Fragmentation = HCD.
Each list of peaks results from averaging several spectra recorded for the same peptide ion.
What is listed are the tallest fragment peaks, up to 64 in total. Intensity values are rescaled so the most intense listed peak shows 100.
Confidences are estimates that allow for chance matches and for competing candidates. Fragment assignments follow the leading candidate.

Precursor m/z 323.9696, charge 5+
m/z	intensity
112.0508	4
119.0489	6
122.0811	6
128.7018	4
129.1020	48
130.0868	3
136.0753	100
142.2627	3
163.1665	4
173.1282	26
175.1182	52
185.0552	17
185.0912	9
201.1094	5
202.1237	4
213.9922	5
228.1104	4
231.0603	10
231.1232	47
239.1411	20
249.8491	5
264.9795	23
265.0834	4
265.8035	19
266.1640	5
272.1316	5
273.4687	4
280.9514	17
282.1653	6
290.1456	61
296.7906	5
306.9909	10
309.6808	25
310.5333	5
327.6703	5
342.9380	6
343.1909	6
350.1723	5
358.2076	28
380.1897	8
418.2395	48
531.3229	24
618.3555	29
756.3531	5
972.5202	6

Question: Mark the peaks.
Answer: y1 (175.1182), y2 (290.1456), y3 (418.2395), y4 (531.3229), y4^2 (266.1640), y5 (618.3555), y5^2 (309.6808), y6^2 (358.2076), y6^3 (239.1411), b2 (231.0603), y2-H2O (272.1316), y3-NH3^2 (201.1094), int(PS) (185.0912), imm. Y (136.0753)

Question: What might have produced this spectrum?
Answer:
- DDKKHYNPSLKDR (prob. 99%)

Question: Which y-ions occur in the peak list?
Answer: y1, y2, y3, y4, y5 and y6.

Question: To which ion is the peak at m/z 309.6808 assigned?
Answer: Identity of m/z 309.6808: y5^2 - the last 5 residues (SLKDR), charge 2+.